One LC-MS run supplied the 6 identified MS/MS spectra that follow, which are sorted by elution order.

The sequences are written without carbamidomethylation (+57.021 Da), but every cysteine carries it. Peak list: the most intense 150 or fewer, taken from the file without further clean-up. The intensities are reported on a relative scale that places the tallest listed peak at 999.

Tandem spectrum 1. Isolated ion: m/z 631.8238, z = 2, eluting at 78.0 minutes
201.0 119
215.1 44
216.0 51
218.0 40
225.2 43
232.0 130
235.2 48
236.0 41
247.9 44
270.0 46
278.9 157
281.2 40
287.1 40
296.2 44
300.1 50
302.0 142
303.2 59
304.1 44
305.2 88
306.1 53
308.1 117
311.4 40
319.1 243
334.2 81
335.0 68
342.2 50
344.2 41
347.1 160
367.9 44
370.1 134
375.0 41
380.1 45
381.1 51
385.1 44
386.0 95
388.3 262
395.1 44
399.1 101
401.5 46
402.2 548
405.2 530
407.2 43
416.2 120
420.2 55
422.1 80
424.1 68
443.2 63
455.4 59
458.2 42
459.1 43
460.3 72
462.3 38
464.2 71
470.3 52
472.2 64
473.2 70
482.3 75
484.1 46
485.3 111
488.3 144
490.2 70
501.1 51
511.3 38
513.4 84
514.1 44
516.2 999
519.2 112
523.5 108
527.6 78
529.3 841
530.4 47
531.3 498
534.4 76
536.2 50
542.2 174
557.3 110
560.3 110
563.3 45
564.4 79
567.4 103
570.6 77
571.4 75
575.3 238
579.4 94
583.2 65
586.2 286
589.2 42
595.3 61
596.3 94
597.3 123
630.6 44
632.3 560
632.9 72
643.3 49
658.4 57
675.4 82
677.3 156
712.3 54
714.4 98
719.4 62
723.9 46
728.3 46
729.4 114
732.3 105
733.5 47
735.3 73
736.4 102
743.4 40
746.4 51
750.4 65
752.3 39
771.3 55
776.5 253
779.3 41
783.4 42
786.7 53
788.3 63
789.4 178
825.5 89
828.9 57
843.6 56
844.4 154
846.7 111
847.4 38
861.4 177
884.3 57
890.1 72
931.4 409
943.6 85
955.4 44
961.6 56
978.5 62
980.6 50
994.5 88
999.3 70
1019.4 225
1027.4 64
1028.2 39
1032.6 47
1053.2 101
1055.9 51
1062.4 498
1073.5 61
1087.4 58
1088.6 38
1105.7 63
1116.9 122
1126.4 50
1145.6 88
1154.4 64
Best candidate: TVMSDVVEPGTK
Probability correct: 0.99
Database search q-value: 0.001
Residues the ladder does not order: T1-V2, G10-K12
Peak labels:
mz,ion
201.0,b2+
287.1,y3-H2O+
305.2,y3+
402.2,y4+
516.2,b5-H2O+
531.3,y5+
712.3,y7-NH3+
714.4,b7-H2O+
729.4,y7+
732.3,b7+
844.4,y8+
861.4,b8+
931.4,y9+
1062.4,y10+

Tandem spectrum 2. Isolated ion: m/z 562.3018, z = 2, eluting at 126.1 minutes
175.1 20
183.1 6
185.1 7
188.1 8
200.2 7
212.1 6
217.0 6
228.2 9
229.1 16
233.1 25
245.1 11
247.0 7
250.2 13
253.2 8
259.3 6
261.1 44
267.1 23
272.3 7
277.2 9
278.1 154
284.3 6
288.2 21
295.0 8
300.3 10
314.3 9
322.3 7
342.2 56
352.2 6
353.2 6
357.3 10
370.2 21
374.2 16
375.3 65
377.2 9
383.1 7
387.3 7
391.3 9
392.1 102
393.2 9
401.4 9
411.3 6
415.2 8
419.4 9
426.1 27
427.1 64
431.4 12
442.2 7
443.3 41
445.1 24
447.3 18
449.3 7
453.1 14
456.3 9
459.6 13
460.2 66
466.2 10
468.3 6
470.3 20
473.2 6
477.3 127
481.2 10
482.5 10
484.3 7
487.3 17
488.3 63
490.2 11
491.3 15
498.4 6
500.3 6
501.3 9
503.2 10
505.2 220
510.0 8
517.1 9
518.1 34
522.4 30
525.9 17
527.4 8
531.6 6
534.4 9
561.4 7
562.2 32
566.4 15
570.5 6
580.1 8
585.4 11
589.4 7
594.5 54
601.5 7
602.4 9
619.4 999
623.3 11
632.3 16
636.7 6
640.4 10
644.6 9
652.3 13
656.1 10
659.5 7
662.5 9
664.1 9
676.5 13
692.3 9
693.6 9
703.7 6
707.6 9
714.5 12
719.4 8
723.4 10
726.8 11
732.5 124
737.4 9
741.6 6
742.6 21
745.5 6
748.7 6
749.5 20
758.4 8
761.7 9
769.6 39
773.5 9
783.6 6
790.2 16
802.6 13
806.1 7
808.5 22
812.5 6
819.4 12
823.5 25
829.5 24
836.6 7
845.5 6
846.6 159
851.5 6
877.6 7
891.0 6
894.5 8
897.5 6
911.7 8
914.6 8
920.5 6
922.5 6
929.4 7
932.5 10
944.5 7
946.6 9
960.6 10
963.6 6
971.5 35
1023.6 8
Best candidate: YNNLPFSIR
Probability correct: 0.99
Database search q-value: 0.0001
Residues the ladder does not order: Y1-N2, I8-R9
Peak labels:
mz,ion
261.1,b2-NH3+
278.1,b2+
288.2,y2+
375.3,y3+
392.1,b3+
393.2,b3+ iso1
477.3,a4+
488.3,b4-NH3+
505.2,b4+
522.4,y4+
619.4,y5+
732.5,y6+
808.5,a7+
829.5,y7-NH3+
846.6,y7+

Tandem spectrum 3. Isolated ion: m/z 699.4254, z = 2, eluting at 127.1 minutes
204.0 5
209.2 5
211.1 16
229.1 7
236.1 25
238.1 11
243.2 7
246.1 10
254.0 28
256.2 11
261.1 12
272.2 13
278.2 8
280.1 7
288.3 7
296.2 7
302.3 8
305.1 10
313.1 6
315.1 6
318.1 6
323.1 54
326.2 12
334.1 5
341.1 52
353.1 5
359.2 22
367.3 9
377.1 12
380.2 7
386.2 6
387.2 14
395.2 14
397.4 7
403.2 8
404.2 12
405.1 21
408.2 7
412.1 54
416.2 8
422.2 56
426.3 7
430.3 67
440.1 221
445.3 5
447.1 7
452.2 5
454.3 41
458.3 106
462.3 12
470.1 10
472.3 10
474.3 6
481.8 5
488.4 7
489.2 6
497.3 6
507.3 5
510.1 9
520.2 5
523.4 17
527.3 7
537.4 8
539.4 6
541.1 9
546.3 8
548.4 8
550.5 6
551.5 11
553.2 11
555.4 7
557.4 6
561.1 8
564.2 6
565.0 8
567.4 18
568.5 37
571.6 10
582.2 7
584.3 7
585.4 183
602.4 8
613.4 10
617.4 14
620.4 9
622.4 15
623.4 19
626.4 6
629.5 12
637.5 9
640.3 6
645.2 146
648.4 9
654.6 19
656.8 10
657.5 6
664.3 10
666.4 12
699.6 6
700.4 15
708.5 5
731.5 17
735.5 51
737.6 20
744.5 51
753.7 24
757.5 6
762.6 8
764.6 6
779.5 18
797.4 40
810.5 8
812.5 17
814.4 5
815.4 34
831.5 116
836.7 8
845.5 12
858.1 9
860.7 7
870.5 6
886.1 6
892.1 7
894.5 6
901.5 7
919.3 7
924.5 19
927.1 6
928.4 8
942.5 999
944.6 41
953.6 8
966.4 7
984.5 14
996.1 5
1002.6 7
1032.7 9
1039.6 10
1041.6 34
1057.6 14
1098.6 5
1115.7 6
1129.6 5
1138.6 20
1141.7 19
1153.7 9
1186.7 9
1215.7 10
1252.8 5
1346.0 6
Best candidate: IVQLLSVPSTNVK
Probability correct: 0.90
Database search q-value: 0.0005
Residues the ladder does not order: I1-Q3, P8-K13
Peak labels:
mz,ion
341.1,b3+
454.3,b4+
645.2,y6+
735.5,b7-H2O+
744.5,y7+
753.7,b7+
831.5,y8+
944.6,y9+

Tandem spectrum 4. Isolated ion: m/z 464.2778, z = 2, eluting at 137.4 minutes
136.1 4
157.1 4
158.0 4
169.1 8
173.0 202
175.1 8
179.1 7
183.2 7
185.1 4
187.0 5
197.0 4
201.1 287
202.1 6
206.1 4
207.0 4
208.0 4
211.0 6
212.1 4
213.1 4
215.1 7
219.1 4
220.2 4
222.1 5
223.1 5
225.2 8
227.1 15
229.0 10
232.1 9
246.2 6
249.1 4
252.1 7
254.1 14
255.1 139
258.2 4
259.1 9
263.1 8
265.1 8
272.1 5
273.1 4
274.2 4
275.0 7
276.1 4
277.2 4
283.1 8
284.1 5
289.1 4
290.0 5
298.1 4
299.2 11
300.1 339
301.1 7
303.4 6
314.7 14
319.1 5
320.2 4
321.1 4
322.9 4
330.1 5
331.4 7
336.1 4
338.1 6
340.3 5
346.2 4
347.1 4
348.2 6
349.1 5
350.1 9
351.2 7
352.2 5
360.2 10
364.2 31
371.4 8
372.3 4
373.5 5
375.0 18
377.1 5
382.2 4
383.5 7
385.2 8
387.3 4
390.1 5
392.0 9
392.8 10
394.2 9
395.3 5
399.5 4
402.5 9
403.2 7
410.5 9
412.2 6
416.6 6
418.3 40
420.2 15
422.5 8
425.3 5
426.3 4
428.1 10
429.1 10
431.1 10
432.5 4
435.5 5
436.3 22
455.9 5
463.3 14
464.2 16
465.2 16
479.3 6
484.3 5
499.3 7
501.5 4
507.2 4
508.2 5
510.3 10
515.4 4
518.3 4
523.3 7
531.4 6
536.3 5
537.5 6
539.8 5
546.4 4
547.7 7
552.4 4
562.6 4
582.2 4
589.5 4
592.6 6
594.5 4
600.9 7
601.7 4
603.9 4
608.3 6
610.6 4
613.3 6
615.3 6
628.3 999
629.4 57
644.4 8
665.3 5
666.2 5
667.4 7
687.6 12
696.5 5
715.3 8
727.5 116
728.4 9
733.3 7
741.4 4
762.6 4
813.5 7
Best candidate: SLVPLWGR
Probability correct: 0.90
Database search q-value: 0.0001
Residues the ladder does not order: S1-L2, P4-L5, W6-R8
Peak labels:
mz,ion
173.0,a2+
201.1,b2+
300.1,b3+
364.2,y6++
418.3,y3+
628.3,y5+
629.4,y5+ iso1
727.5,y6+
728.4,y6+ iso1

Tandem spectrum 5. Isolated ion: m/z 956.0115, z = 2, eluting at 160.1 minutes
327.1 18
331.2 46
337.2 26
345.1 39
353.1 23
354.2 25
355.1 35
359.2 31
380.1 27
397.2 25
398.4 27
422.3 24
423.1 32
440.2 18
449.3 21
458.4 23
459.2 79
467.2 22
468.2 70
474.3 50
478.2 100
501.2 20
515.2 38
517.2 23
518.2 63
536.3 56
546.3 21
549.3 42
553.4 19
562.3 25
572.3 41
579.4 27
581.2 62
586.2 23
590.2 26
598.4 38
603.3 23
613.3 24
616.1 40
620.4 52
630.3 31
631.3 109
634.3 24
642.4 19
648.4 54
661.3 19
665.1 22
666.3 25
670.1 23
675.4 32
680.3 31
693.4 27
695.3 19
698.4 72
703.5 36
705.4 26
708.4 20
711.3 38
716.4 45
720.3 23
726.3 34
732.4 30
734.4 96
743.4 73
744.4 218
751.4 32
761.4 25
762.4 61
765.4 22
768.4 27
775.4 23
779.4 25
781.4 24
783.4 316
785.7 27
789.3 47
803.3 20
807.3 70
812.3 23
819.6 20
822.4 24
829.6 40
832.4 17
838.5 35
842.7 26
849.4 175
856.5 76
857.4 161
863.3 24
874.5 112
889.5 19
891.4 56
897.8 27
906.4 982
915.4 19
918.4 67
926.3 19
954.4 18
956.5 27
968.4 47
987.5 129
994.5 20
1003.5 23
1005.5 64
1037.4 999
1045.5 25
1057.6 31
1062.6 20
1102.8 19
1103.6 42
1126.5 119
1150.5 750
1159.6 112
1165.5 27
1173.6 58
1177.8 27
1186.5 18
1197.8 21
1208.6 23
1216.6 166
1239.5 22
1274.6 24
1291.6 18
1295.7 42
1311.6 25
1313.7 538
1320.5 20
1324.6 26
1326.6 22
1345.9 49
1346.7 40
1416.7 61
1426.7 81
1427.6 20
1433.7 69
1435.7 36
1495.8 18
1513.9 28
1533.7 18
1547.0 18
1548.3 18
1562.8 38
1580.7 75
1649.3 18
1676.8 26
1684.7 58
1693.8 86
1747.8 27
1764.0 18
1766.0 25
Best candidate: IIGNSLYIMGDNAAFIAK
Probability correct: 0.99
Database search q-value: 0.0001
Residues the ladder does not order: G3-S5, A17-K18
Peak labels:
mz,ion
331.2,y3+
380.1,b4-H2O+
467.2,b5-H2O+
468.2,b5-NH3+
478.2,y4+
549.3,y5+
581.2,b6-NH3+
598.4,b6+
603.3,y6-NH3+
620.4,y6+
734.4,y7+
743.4,b7-H2O+
744.4,b7-NH3+
761.4,b7+
849.4,y8+
856.5,b8-H2O+
857.4,b8-NH3+
874.5,b8+
906.4,y9+
987.5,b9-H2O+
1005.5,b9+
1037.4,y10+
1045.5,b10-NH3+
1062.6,b10+
1150.5,y11+
1159.6,b11-H2O+
1274.6,b12-NH3+
1291.6,b12+
1295.7,y12-H2O+
1313.7,y12+
1416.7,b14-NH3+
1426.7,y13+
1427.6,y13+ iso1
1433.7,b14+
1562.8,b15-H2O+
1580.7,b15+
1676.8,b16-NH3+
1684.7,y16+
1693.8,b16+

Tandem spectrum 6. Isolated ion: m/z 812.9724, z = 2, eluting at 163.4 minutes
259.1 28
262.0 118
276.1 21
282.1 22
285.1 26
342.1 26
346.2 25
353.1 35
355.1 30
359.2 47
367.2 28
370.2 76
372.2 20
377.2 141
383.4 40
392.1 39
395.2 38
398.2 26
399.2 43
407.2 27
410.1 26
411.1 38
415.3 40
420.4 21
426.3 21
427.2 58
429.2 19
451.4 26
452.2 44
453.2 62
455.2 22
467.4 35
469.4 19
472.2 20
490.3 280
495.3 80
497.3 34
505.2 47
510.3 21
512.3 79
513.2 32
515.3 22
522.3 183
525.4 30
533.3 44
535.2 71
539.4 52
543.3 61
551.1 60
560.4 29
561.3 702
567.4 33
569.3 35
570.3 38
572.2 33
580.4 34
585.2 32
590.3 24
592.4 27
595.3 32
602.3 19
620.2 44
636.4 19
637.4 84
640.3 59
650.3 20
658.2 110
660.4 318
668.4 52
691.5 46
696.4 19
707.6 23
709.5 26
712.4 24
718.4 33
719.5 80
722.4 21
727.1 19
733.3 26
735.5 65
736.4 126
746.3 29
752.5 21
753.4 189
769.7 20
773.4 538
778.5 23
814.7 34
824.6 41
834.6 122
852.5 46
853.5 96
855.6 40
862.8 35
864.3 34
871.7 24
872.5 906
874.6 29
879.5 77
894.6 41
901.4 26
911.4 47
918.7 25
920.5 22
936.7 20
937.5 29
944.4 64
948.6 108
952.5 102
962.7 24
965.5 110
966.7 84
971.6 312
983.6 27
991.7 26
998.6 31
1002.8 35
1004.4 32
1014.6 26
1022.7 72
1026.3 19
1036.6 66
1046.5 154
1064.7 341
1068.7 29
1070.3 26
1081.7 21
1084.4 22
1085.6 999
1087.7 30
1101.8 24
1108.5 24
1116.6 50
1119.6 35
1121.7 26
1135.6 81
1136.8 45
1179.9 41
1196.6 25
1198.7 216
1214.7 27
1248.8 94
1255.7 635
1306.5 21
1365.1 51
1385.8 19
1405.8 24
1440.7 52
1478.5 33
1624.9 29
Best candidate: LAGQGINVVLVALDDK
Probability correct: 0.99
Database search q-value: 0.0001
Residues the ladder does not order: L1-A2, G3-Q4, D15-K16
Peak labels:
mz,ion
262.0,y2+
353.1,b4-NH3+
359.2,y3-H2O+
370.2,b4+
377.2,y3+
399.2,a5+
410.1,b5-NH3+
427.2,b5+
490.3,y4+
512.3,a6+
522.3,b6-H2O+
561.3,y5+
636.4,b7-H2O+
637.4,b7-NH3+
660.4,y6+
735.5,b8-H2O+
736.4,b8-NH3+
753.4,b8+
773.4,y7+
834.6,b9-H2O+
852.5,b9+
872.5,y8+
948.6,b10-NH3+
965.5,b10+
966.7,b10+ iso1
971.6,y9+
1046.5,b11-H2O+
1064.7,b11+
1085.6,y10+
1135.6,b12+
1136.8,b12+ iso1
1198.7,y11+
1248.8,b13+
1255.7,y12+
1440.7,y14+

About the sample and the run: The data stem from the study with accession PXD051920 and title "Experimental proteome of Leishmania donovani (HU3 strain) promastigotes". The sample derives from Leishmania donovani. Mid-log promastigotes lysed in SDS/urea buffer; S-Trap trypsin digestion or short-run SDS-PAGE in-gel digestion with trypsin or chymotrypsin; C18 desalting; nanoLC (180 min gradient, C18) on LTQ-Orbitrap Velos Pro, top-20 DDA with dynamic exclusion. Sample details: strain: HU3; material: promastigote cells; time: mid-logarithmic growth phase; medium: RPMI with 10% fetal bovine serum and hemin. Protease for the digest: trypsin. Data were collected on LTQ Orbitrap Velos. Fragment masses are of low resolution, good to about 0.5 m/z.